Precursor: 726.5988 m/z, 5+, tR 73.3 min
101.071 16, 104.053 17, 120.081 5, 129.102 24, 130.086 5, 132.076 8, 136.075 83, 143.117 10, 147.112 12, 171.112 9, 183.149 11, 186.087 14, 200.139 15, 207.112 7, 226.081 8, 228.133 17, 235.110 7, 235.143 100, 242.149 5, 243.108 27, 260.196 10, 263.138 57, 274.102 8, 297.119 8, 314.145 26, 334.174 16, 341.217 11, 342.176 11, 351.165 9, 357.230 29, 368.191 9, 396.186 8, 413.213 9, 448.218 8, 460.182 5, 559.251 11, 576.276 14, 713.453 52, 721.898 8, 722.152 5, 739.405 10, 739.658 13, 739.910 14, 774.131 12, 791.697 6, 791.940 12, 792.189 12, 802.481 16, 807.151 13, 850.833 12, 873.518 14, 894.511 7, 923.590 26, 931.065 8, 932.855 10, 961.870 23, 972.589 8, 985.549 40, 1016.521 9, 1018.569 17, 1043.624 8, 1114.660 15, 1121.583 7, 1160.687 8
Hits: {"VYANQVASDMMVSLMKTLKVHSSGKPIPASVVLK": "fairly confident"}
Modifications: none | Formula: C161H274N42O46S3 | Organism: Homo sapiens | Neutral mass: 3627.958 Da | Residues the ladder does not order: V1-Y2, S13-K16, T17-K25, P26-I27, P28-V32
Peak annotations: {"a2": 235.143, "imm Y": 136.075, "b2": 263.138, "y7": 713.453, "y28+++": 985.549, "y7++": 357.230, "int NQ": 243.108, "y9": 923.590, "int ANQ": 314.145, "y1-H2O": 129.102, "y27+++": 961.870, "y29+++": 1018.569, "imm M": 104.053, "int QV": 228.133, "imm Q": 101.071, "b3": 334.174, "int QV-CO": 200.139, "b5": 576.276, "int AN": 186.087, "y23+++": 807.151, "y24+++": 850.833, "y22+++": 774.131, "y1": 147.112, "int NQV": 342.176, "b5-NH3": 559.251, "y2": 260.196, "int VA-CO": 143.117, "y26+++": 932.855, "int ANQV": 413.213, "int VA": 171.112, "y22++": 1160.687, "b4": 448.218, "int ASD": 274.102, "y18++": 931.065, "y25+++": 894.511, "y1-NH3": 130.086}

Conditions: Sampled organism(s): Homo sapiens. Sample details: material: ejaculated spermatozoa. Frag. method: HCD.